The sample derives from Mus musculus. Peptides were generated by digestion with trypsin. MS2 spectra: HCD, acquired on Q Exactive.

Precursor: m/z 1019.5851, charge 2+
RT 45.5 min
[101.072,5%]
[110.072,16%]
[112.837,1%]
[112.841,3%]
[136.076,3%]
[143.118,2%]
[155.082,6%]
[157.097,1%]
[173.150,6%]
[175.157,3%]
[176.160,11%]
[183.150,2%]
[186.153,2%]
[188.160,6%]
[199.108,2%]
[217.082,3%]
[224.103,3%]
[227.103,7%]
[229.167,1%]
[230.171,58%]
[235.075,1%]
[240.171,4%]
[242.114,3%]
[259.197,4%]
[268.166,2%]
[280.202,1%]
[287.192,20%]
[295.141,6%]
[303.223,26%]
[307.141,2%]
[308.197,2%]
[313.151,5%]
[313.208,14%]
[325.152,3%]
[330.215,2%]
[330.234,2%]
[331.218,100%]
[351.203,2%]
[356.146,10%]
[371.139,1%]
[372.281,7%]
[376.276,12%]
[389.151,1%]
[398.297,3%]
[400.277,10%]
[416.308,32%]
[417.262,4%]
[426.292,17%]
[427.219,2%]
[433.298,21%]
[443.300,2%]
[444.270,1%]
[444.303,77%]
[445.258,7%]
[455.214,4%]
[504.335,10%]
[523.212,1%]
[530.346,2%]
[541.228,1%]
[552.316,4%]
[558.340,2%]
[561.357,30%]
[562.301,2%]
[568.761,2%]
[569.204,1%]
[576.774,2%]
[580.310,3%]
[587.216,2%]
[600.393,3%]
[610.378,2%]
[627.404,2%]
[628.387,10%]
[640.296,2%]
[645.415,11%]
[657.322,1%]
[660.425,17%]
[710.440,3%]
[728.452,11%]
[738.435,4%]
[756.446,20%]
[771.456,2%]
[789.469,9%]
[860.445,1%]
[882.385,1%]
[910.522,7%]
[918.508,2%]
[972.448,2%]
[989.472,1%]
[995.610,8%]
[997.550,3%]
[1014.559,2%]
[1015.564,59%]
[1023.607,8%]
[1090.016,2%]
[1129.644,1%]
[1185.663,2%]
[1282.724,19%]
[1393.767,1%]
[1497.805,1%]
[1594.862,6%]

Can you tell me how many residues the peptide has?
Number of residues: 16.

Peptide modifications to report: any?
Yes, modified as follows: a TMT 6/10/11-plex tag on the N-terminus and a TMT 6/10/11-plex tag on K16.

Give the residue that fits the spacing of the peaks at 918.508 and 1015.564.
Observed 97.056, residue mass 97.053, matched to proline (P).

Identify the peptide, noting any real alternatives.
[TMT6plex]-TIPSQPGIPEEVGAGK[TMT6plex]
Confidence: 0.99

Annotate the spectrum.
Imm-Q at 101.072; int PG at 155.082; int VG at 157.097; int PE-CO at 199.108; int PE at 227.103; whole tag at 230.171; int PGI at 268.166; int PSQ-H2O at 295.141; a1 at 303.223; int PSQ at 313.151; b1 at 331.218; int PEE at 356.146; y1 at 376.276; a2 at 416.308; b2-H2O at 426.292; y2 at 433.298; b2 at 444.303; int PEEV at 455.214; y3 at 504.335; y4 at 561.357; int PSQPGI at 580.310; a4 at 600.393; b4-H2O at 610.378; b4 at 628.387; y5 at 660.425; a5 at 728.452; b5-H2O at 738.435; b5 at 756.446; y6-H2O at 771.456; y6 at 789.469; b7 at 910.522; y7 at 918.508; a8 at 995.610; y8-H2O at 997.550; y8 at 1015.564; b8 at 1023.607; y10 at 1185.663; y11 at 1282.724; y13 at 1497.805; y14 at 1594.862

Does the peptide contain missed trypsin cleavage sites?
No, none.

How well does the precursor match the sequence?
Computed m/z 1019.5829, giving +2.2 ppm error.

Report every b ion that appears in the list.
b1, b2, b4, b5, b7 and b8.